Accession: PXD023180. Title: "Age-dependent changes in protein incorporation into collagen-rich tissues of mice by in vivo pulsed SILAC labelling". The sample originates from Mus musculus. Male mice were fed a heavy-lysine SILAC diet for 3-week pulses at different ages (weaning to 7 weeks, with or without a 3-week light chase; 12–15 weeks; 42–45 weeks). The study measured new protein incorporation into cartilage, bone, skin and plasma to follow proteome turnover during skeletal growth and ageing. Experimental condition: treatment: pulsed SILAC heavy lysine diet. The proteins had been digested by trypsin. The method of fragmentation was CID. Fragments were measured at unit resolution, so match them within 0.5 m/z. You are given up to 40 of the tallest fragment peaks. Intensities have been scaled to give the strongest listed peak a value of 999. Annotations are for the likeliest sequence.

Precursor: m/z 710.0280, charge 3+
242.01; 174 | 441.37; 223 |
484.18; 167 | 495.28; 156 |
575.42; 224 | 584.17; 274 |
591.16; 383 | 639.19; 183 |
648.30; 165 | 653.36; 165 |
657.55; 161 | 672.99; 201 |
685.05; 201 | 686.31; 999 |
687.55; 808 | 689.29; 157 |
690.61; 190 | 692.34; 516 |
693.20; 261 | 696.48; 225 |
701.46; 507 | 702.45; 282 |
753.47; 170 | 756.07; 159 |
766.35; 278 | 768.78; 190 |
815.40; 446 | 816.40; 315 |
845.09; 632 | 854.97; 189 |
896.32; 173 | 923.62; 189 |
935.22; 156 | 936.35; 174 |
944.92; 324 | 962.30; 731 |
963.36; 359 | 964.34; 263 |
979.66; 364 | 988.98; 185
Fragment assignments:
y6+: 686.31
y7+ +E: 815.40
y8+ +F: 962.30
b5+: 591.16
b10++: 584.17
b11++ +F: 657.55
b16++: 944.92
b11-H2O++: 648.30
b17-H2O++: 979.66
y4-H2O+ or b8++: 484.18
y8+ isotope: 963.36
Proposed peptide: SLQDM[Oxidation]K[Label:13C(6)]LQSLFESPDFSK[Label:13C(6)]
Chance of being right: 85%
Alternatives: none
Elemental formula: C81[13C]12H146N22O32S | Precursor error: +1.2 ppm | Species: Mus musculus | Neutral mass: 2127.062 Da | Residues whose order the peaks leave open: S1-M5, K6-L10, S13-F16, S17-K18